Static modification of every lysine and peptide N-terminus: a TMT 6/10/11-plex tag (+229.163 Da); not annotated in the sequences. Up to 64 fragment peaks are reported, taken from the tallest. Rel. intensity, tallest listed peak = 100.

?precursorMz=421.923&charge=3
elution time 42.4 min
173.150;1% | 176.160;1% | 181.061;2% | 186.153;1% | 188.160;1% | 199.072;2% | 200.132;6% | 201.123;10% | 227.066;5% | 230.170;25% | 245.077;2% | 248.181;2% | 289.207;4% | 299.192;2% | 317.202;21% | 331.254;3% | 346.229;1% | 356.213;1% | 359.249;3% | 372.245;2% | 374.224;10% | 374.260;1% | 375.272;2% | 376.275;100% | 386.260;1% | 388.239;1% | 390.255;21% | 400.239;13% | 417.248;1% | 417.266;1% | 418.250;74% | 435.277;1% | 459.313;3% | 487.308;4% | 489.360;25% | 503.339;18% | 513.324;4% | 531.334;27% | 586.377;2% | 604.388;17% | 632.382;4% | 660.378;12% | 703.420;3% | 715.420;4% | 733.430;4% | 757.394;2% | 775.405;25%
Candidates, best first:
#1 STIEDIK (0.50)
#2 STLEDIK (0.50)
These differ only by I and L, which have the same mass.
Measured neutral mass: 1262.747 Da
Identified fragments (best match): {"internal ED-H2O": 227.066, "whole tag": 230.170, "internal ED": 245.077, "a1": 289.207, "b1": 317.202, "y1-NH3": 359.249, "y1": 376.275, "a2": 390.255, "b2-H2O": 400.239, "b2": 418.250, "y2": 489.360, "a3": 503.339, "b3-H2O": 513.324, "b3": 531.334, "y3-H2O": 586.377, "y3": 604.388, "parent 2+": 632.382, "b4": 660.378, "y4-H2O": 715.420, "y4": 733.430, "b5-H2O": 757.394, "b5": 775.405}

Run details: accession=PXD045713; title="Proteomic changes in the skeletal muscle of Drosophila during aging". Source species: Drosophila melanogaster. Sample conditions: run type: fraction series; strain: w1118; material: thorax (skeletal muscle), male; mixed conditions: age 1 week and 8 weeks; fraction: 11. enzyme=trypsin. The peptide ions were fragmented by HCD; the mass spectrometer was Orbitrap Fusion.